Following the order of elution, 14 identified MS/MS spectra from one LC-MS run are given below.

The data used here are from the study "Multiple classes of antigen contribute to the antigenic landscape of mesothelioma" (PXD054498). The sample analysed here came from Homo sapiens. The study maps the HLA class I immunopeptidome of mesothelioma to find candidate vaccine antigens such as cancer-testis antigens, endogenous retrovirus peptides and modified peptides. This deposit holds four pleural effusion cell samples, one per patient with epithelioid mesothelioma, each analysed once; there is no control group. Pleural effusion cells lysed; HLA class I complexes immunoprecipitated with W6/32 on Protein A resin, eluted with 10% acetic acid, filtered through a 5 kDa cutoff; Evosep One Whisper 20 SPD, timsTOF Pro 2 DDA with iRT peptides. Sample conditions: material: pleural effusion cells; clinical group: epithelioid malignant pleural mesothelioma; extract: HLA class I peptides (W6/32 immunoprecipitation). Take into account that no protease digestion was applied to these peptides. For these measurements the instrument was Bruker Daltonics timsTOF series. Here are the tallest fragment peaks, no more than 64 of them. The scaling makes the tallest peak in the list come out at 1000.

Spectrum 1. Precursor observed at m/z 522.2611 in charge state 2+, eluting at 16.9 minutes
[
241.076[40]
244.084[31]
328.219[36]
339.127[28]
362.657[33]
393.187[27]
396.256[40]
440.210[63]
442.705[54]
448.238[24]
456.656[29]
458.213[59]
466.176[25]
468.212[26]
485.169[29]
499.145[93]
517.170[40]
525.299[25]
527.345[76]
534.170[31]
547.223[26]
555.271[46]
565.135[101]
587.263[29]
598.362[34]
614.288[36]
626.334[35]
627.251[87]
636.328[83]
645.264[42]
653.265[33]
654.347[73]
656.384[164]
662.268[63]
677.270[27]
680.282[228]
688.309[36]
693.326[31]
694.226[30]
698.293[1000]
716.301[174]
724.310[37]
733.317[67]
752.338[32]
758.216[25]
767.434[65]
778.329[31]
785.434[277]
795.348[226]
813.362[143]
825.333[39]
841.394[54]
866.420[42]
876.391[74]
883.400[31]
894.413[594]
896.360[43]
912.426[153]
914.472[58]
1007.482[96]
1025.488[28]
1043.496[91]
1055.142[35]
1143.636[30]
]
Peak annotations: y3 328.219; y5 527.345; y6 656.384; y7 785.434; y8 914.472; b4 517.170; b5 645.264; b6 716.301; b7 813.362; b8 912.426; y7-H2O 767.434; b2-H2O 241.076; b5-H2O 627.251; b6-H2O 698.293; b7-H2O 795.348; b8-H2O 894.413; a6 688.309; int(KAPV) 396.256; int(EEKA) 458.213
Candidate: EEEEKAPVL
Confidence: 99%
Also possible: -
Calculated monoisotopic mass: 1042.5183 Da
From protein: Folliculin (FLCN, Q8NFG4)
Taxon: Homo sapiens
Residues whose order the peaks leave open: none

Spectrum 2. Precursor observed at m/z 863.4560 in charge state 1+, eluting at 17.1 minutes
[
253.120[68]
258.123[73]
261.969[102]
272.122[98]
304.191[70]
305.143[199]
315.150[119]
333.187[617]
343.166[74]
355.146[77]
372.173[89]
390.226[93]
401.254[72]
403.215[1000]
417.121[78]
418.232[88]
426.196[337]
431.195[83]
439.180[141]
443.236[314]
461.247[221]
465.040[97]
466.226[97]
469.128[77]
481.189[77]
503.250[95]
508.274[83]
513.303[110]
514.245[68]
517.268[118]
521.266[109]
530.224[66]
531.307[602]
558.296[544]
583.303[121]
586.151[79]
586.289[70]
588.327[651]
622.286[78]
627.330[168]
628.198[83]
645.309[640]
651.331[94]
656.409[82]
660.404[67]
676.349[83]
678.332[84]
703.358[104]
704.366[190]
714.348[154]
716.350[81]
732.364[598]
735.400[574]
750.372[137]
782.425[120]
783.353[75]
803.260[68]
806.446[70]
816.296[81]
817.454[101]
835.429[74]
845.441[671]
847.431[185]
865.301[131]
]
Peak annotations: y4 403.215; y5 531.307; y6 588.327; y7 735.400; y8 806.446; b5 461.247; b6 558.296; b8 732.364; y5-H2O 513.303; b4-H2O 315.150; b5-H2O 443.236; b7-H2O 627.330; b8-H2O 714.348; a8 704.366; p-H2O 845.441; int(PSS) 272.122; int(FGK) 333.187
Candidate: GAFGKPSSL
Confidence: 99%
Also possible: -
Calculated monoisotopic mass: 862.4549 Da
From protein: Mitotic interactor and substrate of PLK1 (MISP, Q8IVT2)
Taxon: Homo sapiens
Residues whose order the peaks leave open: none

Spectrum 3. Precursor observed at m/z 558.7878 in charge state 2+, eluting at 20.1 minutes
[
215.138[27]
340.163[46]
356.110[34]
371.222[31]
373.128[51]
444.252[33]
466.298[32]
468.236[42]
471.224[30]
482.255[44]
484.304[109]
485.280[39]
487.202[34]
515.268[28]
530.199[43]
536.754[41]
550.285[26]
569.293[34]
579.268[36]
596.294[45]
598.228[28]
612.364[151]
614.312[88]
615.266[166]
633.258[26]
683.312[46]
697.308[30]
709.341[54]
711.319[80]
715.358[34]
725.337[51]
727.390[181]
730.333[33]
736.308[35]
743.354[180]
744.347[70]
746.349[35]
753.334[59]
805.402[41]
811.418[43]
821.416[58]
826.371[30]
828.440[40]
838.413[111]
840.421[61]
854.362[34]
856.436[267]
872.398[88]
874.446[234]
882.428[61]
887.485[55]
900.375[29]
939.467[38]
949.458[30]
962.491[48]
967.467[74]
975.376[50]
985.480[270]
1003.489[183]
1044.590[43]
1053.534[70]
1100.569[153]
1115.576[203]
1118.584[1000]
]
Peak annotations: y5 633.258; y6 746.349; y7 874.446; y8 1003.489; b3 371.222; b4 484.304; b5 612.364; b6 727.390; b7 856.436; b8 985.480; y4-H2O 487.202; y5-H2O 615.266; b4-H2O 466.298; b7-H2O 838.413; b8-H2O 967.467; a2 215.138; a7 828.440; p-NH3^2 550.285; int(QDE) 373.128
Candidate: LEKLQDEEL
Confidence: 98%
Also possible: -
Calculated monoisotopic mass: 1115.5710 Da
Residues whose order the peaks leave open: none

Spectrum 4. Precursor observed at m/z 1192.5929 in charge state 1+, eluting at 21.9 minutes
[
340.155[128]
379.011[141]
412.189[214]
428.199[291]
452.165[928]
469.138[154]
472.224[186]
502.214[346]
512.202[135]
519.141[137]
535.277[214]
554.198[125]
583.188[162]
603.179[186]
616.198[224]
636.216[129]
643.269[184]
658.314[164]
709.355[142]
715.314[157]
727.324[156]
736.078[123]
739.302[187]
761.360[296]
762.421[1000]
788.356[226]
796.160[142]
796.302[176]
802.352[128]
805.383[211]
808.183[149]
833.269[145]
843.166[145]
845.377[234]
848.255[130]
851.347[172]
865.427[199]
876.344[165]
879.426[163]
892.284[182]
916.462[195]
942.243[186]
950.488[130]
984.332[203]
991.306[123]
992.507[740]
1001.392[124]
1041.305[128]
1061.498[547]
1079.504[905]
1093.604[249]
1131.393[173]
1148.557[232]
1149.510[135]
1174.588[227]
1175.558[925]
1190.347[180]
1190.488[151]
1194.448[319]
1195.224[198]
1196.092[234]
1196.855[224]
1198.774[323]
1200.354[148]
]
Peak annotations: y7 762.421; y9 992.507; b5 502.214; b6 658.314; b7 805.383; b10 1061.498; b7-NH3 788.356; b8-NH3 845.377; p-H2O 1174.588; p-NH3 1175.558
Candidate: AETEARFGAQL
Confidence: 99%
Also possible: -
Calculated monoisotopic mass: 1191.5884 Da
From protein: Keratin, type I cytoskeletal 19 (KRT19, P08727)
Taxon: Homo sapiens
Residues whose order the peaks leave open: A1-E2, T3-E4, G8-Q10

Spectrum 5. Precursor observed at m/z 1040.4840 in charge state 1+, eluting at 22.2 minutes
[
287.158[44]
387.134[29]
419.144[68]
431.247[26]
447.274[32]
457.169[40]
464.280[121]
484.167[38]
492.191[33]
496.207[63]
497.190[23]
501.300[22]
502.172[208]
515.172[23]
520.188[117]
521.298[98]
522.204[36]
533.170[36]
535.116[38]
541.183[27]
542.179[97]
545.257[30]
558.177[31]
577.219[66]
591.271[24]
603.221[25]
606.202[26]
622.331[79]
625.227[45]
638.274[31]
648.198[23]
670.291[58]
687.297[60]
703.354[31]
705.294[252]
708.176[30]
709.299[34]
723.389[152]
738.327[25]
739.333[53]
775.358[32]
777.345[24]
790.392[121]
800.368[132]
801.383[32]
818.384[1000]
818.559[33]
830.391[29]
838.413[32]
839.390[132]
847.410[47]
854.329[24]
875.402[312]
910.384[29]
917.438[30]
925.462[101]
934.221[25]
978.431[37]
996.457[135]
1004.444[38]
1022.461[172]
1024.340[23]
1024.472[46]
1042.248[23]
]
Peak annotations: y4 464.280; y5 521.298; y6 622.331; y7 723.389; y8 838.413; y9 925.462; b4 419.144; b5 520.188; b6 577.219; b7 705.294; b8 818.384; b9 875.402; b5-H2O 502.172; b7-H2O 687.297; b8-H2O 800.368; b8-NH3 801.383; a5 492.191; a8 790.392; a9 847.410; p-H2O 1022.461
Candidate: DSDTTGKLGF
Confidence: 99%
Also possible: -
Calculated monoisotopic mass: 1039.4822 Da
Residues whose order the peaks leave open: none

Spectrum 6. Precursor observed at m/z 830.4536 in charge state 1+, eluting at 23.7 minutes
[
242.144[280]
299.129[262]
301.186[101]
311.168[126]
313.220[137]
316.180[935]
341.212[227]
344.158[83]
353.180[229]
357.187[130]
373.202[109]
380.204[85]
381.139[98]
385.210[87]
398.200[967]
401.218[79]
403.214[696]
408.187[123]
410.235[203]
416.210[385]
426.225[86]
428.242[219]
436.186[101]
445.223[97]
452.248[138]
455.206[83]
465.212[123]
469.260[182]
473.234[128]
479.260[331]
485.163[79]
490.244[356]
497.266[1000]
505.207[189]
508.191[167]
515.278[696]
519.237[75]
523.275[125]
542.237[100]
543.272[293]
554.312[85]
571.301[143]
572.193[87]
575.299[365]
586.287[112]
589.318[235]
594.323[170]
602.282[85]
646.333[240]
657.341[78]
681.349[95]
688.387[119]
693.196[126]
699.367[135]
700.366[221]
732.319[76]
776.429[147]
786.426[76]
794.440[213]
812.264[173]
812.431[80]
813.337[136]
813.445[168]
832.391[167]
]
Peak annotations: y3 316.180; y4 403.214; y5 490.244; y6 589.318; y7 688.387; b3 242.144; b4 341.212; b5 428.242; b6 515.278; b8 699.367; y4-H2O 385.210; y6-H2O 571.301; b5-H2O 410.235; b6-H2O 497.266; b7-H2O 594.323; b8-H2O 681.349; a4 313.220; p-H2O 812.431; p-NH3 813.445; int(VVSS) 373.202
Candidate: AAVVSSPSL
Confidence: 99%
Also possible: -
Calculated monoisotopic mass: 829.4545 Da
From protein: Pseudouridylate synthase TRUB1 (TRUB1, Q8WWH5)
Taxon: Homo sapiens
Residues whose order the peaks leave open: P7-S8

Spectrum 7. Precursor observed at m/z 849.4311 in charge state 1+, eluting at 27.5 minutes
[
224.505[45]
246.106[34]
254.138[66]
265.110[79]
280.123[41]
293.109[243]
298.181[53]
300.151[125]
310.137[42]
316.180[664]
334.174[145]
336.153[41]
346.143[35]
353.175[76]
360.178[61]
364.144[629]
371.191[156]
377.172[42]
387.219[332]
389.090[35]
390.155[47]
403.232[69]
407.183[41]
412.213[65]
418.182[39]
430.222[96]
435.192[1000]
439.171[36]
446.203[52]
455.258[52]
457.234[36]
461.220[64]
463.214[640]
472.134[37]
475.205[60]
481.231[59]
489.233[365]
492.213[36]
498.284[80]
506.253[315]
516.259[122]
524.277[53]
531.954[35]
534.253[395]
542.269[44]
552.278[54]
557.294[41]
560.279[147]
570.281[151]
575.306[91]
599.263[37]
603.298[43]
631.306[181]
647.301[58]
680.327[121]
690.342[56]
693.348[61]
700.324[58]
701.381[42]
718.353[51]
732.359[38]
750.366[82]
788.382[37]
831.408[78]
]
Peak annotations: y3 316.180; y4 387.219; y5 516.259; y7 750.366; b3 334.174; b4 463.214; b5 534.253; b6 631.306; b7 718.353; y7-H2O 732.359; b7-H2O 700.324; a5 506.253; a7 690.342; p-H2O 831.408; int(AYE-H2O) 346.143; int(AYE) 364.144
Candidate: VAYEAPSL
Confidence: 99%
Also possible: -
Calculated monoisotopic mass: 848.4280 Da
From protein: Proteasome subunit beta type-4 (PSMB4, P28070)
Taxon: Homo sapiens
Residues whose order the peaks leave open: A2-Y3

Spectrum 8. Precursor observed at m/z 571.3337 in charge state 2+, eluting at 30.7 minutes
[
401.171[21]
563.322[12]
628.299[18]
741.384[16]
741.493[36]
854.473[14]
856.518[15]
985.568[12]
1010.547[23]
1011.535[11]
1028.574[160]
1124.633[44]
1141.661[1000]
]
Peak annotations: y6 741.493; y7 856.518; y8 985.568; b3 401.171; b5 628.299; b6 741.384; b7 854.473; b8 1010.547; p 1141.661; b8 M+1 1011.535
Candidate: REDQVILRL
Confidence: 90%
Also possible: -
Calculated monoisotopic mass: 1140.6615 Da
From protein: Epithelial splicing regulatory protein 2 (ESRP2, Q9H6T0)
Taxon: Homo sapiens
Residues whose order the peaks leave open: Q4-V5

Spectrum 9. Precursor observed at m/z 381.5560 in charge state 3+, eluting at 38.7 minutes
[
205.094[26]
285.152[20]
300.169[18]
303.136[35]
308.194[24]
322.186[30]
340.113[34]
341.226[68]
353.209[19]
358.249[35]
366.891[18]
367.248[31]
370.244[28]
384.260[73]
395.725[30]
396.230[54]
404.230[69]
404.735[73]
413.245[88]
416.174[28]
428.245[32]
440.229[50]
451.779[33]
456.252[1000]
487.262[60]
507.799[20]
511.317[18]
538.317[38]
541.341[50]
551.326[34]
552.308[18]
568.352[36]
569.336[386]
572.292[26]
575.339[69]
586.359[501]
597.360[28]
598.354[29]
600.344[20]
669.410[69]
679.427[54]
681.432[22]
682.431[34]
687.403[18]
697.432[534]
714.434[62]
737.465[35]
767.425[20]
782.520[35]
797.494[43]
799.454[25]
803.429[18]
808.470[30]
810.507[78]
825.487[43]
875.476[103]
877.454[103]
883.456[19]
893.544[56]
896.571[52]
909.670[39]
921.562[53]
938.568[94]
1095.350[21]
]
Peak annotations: y1 205.094; y5 687.403; b3 341.226; b4 456.252; b5 569.336; b6 697.432; b7 825.487; b7^2 413.245; b8 938.568; y2-H2O 300.169; b5-H2O 551.326; b5-NH3 552.308; b6-H2O 679.427; b7-NH3 808.470; b7-NH3^2 404.735; a5 541.341; a7 797.494; int(LKQ) 370.244; int(ADLK) 428.245
Candidate: RLADLKQLW
Confidence: 99%
Also possible: -
Calculated monoisotopic mass: 1141.6608 Da
From protein: Spectrin beta chain, non-erythrocytic 1 (SPTBN1, Q01082)
Taxon: Homo sapiens
Residues whose order the peaks leave open: R1-A3

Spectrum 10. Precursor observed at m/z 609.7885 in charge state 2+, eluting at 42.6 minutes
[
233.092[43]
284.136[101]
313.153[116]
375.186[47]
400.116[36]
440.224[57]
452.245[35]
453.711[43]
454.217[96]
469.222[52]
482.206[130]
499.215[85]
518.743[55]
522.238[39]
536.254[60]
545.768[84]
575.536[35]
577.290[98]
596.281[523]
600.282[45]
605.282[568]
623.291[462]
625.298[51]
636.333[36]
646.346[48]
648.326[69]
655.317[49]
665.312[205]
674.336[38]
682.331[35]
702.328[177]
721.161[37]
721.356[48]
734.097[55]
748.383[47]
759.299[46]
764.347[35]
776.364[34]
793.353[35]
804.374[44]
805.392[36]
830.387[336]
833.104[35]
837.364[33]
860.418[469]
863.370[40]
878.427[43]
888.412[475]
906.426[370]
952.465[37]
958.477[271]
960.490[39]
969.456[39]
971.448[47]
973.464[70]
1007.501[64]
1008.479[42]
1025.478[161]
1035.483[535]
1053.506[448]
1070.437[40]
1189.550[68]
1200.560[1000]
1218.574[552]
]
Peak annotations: y2 313.153; y3 499.215; y4 596.281; y6 830.387; y7 958.477; b5 623.291; b7 906.426; b7^2 453.711; b8 1053.506; b4-NH3 469.222; b5-H2O 605.282; b6-H2O 702.328; b7-H2O 888.412; b8-H2O 1035.483; b8-NH3^2 518.743; a2 233.092; a7 878.427; p 1218.574; int(PW) 284.136; int(PHPWF) 665.312
Candidate: EMKPHPWFF
Confidence: 99%
Also possible: -
Calculated monoisotopic mass: 1217.5692 Da
From protein: Growth factor receptor-bound protein 2 (GRB2, P62993)
Taxon: Homo sapiens
Residues whose order the peaks leave open: E1-M2, P4-H5

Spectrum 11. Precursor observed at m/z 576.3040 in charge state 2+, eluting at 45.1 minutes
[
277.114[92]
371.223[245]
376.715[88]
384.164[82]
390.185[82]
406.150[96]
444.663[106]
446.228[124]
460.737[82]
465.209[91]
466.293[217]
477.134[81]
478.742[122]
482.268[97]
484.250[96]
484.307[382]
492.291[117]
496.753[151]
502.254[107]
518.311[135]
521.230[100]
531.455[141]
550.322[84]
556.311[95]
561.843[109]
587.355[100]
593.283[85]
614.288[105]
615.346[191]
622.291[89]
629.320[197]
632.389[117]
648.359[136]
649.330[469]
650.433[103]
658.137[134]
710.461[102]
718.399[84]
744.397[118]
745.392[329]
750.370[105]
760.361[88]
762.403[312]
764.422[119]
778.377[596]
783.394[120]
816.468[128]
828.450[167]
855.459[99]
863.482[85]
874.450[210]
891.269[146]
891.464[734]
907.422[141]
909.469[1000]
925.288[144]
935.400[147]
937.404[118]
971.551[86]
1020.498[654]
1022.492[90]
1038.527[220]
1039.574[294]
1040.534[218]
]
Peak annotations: y3 390.185; y7 909.469; y8 1038.527; b3 371.223; b4 484.307; b5 615.346; b6 762.403; b7 891.464; b7^2 446.228; b8 1020.498; b4-H2O 466.293; b6-H2O 744.397; b6-NH3 745.392; b7-NH3 874.450; b8-NH3^2 502.254; a5 587.355; int(FE) 277.114; int(FEE) 406.150; int(LMFE) 521.230
Candidate: LEKLMFEEL
Confidence: 99%
Also possible: -
Calculated monoisotopic mass: 1150.5944 Da
From protein: RNA-splicing ligase RtcB homolog (RTCB, Q9Y3I0)
Taxon: Homo sapiens
Residues whose order the peaks leave open: none

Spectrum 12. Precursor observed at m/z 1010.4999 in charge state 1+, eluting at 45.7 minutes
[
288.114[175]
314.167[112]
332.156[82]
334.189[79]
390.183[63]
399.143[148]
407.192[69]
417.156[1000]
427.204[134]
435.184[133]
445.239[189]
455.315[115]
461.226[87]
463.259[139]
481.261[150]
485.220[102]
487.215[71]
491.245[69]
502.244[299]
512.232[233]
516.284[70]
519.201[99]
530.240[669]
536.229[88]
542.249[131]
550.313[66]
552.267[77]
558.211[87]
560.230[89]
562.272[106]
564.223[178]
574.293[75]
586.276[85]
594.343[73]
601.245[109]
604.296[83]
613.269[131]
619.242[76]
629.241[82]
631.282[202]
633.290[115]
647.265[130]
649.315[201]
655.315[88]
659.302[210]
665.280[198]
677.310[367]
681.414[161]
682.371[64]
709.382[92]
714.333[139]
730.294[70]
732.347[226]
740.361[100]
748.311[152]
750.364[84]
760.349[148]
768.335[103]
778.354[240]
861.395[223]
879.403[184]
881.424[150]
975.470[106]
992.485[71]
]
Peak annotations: y3 334.189; y4 481.261; y5 594.343; b3 288.114; b4 417.156; b5 530.240; b6 677.310; b7 778.354; b8 879.403; y4-H2O 463.259; b4-H2O 399.143; b5-H2O 512.232; b6-H2O 659.302; b7-H2O 760.349; b8-H2O 861.395; a5 502.244; a6 649.315; a7 750.364; p-H2O 992.485; int(AEI) 314.167; int(EIFT) 491.245
Candidate: SEAEIFTTL
Confidence: 99%
Also possible: -
Calculated monoisotopic mass: 1009.4968 Da
From protein: Fibronectin type-III domain-containing protein 3A (FNDC3A, Q9Y2H6)
Taxon: Homo sapiens
Residues whose order the peaks leave open: S1-A3

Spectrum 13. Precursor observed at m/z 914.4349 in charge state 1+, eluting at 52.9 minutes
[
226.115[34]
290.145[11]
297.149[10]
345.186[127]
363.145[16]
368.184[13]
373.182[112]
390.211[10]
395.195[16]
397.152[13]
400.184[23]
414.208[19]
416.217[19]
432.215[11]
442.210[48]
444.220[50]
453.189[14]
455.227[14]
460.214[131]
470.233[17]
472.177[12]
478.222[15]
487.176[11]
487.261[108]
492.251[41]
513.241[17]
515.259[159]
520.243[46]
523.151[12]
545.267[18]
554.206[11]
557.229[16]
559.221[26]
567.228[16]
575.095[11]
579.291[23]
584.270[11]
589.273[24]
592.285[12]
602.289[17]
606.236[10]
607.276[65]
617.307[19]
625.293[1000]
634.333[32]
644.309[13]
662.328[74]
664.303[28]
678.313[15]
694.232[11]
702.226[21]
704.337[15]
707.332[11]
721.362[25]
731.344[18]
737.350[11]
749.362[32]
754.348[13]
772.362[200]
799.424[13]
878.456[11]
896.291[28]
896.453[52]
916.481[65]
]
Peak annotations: y3 400.184; y6 625.293; y7 772.362; b3 290.145; b5 444.220; b6 515.259; b7 662.328; b8 749.362; y6-H2O 607.276; y7-H2O 754.348; b7-H2O 644.309; b8-H2O 731.344; a6 487.261; a7 634.333; a8 721.362; int(PGA) 226.115; int(AFPG) 373.182; int(PGAFS) 460.214
Candidate: AAFPGAFSF
Confidence: 99%
Also possible: -
Calculated monoisotopic mass: 913.4334 Da
From protein: Protein crumbs homolog 2 (CRB2, Q5IJ48)
Taxon: Homo sapiens
Residues whose order the peaks leave open: P4-G5

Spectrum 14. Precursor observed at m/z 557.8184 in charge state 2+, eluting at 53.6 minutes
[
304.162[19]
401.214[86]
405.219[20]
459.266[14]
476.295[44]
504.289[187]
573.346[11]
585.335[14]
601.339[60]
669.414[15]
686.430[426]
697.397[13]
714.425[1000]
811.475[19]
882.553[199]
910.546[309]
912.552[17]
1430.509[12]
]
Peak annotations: y2 304.162; y3 401.214; b3 405.219; b4 504.289; b5 601.339; b6 714.425; b7 811.475; b8 910.546; b6-NH3 697.397; a4 476.295; a5 573.346; a6 686.430; a8 882.553
Candidate: RTFVPIPVW
Confidence: 90%
Also possible: -
Calculated monoisotopic mass: 1113.6335 Da
Residues whose order the peaks leave open: R1-F3